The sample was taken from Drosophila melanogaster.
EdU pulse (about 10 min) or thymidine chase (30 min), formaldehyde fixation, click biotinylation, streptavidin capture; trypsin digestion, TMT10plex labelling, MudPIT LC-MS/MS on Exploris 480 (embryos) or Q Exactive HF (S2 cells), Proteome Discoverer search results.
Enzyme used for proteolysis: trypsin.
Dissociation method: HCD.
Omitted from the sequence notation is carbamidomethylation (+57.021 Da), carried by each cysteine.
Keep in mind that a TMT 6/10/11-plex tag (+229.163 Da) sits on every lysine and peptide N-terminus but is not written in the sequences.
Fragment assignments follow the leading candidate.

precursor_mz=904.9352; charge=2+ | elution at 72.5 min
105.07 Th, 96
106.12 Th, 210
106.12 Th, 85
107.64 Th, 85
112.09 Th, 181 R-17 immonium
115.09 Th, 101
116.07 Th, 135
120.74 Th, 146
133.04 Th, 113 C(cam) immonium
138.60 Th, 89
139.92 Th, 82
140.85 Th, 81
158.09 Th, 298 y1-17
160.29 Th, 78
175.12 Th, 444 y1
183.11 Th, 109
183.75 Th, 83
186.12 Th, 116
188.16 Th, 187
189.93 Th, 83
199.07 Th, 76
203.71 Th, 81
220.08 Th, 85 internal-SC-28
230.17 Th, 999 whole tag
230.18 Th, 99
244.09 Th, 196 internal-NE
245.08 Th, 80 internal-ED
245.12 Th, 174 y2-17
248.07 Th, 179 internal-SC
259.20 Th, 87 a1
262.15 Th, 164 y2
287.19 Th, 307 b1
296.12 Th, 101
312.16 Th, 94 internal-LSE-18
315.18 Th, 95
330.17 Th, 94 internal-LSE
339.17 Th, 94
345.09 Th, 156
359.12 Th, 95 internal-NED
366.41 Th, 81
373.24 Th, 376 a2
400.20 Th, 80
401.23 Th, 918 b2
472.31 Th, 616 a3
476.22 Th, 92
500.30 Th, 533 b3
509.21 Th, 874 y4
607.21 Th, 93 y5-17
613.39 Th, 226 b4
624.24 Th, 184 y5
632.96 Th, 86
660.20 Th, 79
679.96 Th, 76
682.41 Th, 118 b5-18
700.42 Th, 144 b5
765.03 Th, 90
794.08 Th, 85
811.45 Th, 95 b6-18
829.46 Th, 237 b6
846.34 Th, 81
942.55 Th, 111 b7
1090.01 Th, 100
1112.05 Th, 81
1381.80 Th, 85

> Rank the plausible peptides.
GNVLSELNEDSCSR
Probability correct: 99%
Not ruled out: none found

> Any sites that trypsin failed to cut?
No, none.

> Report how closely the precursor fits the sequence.
Theoretical m/z = 904.9359, thus error = -0.8 ppm.